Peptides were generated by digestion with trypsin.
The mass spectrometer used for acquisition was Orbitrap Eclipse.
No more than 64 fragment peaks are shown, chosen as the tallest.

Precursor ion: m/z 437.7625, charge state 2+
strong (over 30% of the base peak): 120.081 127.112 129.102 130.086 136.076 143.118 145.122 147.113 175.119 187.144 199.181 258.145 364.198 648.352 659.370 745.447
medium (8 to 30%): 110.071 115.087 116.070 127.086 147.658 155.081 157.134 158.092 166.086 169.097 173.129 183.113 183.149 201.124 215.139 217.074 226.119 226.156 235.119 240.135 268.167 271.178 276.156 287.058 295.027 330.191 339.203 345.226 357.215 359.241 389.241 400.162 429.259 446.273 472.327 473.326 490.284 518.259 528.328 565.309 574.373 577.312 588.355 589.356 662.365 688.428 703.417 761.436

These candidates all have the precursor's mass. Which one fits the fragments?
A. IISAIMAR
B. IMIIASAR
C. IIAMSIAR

C

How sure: 0.99
Fragment ions: 158.092 is y1-NH3; 175.119 is y1; 199.181 is a2; 359.241 is y3; 446.273 is y4; 577.312 is y5; 648.352 is y6; 761.436 is y7
Likely also present: KGVVTLEK, 2+, precursor 437.27. Ions: 147.113 is y1; 276.156 is y2; 389.241 is y3; 589.356 is y5; 688.428 is y6; 745.447 is y7